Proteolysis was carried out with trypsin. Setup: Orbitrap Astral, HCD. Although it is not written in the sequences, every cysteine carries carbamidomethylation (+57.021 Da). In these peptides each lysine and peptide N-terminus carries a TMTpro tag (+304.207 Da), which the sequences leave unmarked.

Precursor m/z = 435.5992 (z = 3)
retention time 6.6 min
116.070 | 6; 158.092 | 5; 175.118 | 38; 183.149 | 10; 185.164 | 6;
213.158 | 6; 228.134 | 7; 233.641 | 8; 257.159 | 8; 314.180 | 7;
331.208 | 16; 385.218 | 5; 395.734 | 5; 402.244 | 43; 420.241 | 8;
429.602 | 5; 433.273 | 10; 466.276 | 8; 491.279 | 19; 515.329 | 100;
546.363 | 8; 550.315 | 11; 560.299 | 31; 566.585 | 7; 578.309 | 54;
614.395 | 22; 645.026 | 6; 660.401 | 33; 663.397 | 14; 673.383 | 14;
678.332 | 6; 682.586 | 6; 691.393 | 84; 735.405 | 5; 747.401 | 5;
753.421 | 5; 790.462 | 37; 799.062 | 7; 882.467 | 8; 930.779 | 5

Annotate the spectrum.
175.12 [y(1)], 331.21 [y(3)], 402.24 [y(4)], 515.33 [y(5)], 614.40 [y(6)], 420.24 [b(1)], 491.28 [b(2)], 578.31 [b(3)], 691.39 [b(4)], 790.46 [b(5)], 158.09 [y(1)-NH3], 257.16 [y(2)-NH3], 314.18 [y(3)-NH3], 385.22 [y(4)-NH3], 560.30 [b(3)-H2O], 673.38 [b(4)-H2O], 550.32 [a(3)], 663.40 [a(4)], 185.16 [internal LV-CO], 213.16 [internal LV], 228.13 [internal AGV]

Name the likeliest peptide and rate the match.
DASLVIAGVR
Estimated confidence: 0.99

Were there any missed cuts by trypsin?
Zero.